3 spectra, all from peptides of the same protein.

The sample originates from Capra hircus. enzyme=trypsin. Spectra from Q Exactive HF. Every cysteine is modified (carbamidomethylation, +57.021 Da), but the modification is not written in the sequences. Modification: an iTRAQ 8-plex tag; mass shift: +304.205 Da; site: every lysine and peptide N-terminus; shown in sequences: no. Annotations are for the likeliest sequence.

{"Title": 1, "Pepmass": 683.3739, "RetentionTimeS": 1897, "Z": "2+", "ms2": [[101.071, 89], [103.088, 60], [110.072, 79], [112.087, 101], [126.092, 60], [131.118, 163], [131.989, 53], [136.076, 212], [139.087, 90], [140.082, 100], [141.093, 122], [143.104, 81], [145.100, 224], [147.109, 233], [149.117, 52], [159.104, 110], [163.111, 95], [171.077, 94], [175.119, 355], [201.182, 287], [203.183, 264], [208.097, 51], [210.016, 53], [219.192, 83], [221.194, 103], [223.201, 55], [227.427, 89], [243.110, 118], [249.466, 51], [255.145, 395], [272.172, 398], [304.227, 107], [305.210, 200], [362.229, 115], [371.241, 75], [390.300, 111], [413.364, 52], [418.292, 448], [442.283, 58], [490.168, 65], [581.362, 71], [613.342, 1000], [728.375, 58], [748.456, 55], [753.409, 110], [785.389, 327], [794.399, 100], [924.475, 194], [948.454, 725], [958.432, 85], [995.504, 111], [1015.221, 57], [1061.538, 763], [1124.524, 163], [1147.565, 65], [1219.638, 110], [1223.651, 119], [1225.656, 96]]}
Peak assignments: 112.087 [Imm-R-NH3] | 136.076 [Imm-Y] | 175.119 [y1] | 243.110 [int GNA] | 255.145 [y2-NH3] | 272.172 [y2] | 305.210 [intact tag] | 371.241 [y3] | 390.300 [a1] | 418.292 [b1] | 581.362 [b2] | 613.342 [y6] | 728.375 [y7] | 753.409 [b4] | 785.389 [y8] | 924.475 [b6] | 948.454 [y9] | 995.504 [b7]
Best match: IYGDGNAVPR - 0.99

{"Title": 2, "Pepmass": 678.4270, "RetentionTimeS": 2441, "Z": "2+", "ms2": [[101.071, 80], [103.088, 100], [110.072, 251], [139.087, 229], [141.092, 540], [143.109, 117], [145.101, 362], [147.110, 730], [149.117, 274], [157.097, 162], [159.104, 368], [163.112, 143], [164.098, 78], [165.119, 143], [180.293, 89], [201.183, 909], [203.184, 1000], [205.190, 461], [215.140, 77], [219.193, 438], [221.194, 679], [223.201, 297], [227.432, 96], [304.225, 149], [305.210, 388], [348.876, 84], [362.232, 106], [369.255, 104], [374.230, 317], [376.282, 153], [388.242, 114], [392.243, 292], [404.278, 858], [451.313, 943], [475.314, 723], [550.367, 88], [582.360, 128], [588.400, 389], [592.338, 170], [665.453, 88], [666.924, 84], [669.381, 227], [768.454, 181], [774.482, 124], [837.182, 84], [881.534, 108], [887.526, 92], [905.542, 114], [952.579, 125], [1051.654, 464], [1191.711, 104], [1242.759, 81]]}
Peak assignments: 305.210 [intact tag] | 376.282 [a1] | 404.278 [b1] | 451.313 [y1] | 475.314 [b2] | 582.360 [y2] | 588.400 [b3] | 669.381 [y3] | 768.454 [y4] | 881.534 [y5] | 887.526 [b6-H2O] | 905.542 [b6] | 952.579 [y6]
Best match: VAIVSMK - 0.99

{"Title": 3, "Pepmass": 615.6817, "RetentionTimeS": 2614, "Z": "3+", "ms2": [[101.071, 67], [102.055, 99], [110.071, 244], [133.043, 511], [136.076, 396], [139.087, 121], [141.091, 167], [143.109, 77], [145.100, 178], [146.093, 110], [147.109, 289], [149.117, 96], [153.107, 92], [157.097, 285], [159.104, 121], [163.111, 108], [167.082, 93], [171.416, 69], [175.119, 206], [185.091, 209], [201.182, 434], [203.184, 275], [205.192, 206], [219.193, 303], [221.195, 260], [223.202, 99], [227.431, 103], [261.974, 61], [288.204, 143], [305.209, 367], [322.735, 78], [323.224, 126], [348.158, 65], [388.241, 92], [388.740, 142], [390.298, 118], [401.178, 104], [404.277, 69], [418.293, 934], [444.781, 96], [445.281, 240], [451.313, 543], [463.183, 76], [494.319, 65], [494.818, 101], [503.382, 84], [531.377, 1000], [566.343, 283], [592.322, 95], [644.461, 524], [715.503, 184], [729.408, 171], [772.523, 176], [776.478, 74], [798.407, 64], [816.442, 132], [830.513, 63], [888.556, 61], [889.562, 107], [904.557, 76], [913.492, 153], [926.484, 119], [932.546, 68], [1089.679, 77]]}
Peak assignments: 133.043 [Imm-C(cam)] | 136.076 [Imm-Y] | 305.209 [intact tag] | 390.298 [a1] | 418.293 [b1] | 451.313 [y1] | 463.183 [int PSYD] | 503.382 [a2] | 531.377 [b2] | 566.343 [y2] | 644.461 [b3] | 715.503 [b4] | 729.408 [y3] | 772.523 [b5] | 816.442 [y4] | 904.557 [a6] | 913.492 [y5] | 932.546 [b6]
Best match: ILLAGCPSYDK - 0.99

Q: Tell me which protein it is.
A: Bifunctional UDP-N-acetylglucosamine 2-epimerase/N-acetylmannosamine kinase (GNE, A0A452G8I9).

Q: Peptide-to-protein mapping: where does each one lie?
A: ILLAGCPSYDK (178-188), IYGDGNAVPR (360-369), VAIVSMK (421-427).

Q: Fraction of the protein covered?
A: Coverage by residue: 28 of 722 (4%).